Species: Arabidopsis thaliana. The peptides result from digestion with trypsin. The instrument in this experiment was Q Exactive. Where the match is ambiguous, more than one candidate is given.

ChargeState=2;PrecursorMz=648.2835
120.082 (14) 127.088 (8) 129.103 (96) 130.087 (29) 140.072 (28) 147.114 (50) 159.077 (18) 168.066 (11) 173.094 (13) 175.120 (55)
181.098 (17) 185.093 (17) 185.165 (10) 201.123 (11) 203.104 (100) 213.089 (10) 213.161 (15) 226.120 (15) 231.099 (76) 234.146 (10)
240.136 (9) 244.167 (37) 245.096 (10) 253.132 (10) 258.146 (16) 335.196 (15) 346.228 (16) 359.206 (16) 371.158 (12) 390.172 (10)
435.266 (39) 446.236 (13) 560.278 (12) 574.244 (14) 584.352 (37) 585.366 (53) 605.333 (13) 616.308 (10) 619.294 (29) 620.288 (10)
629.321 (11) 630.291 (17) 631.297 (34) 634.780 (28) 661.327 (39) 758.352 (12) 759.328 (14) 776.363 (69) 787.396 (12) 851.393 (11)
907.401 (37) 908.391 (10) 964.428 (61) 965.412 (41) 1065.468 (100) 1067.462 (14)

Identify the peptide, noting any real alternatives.
TETGMDTNSPSR (confidence 99%)

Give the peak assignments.
int(TG): 159.077
y1: 175.120
int(SP): 185.093
a2: 203.104
b2-H2O: 213.089
b2: 231.099
y3: 359.206
b4-H2O: 371.158
y4: 446.236
y5: 560.278
y6: 661.327
y7-H2O: 758.352
y7-NH3: 759.328
y7: 776.363
y8: 907.401
y9: 964.428
y10: 1065.468

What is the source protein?
Low-temperature-induced 78 kDa protein (RD29A, Q06738), residues 329 to 340 (not unique: other genes encoding it, 3).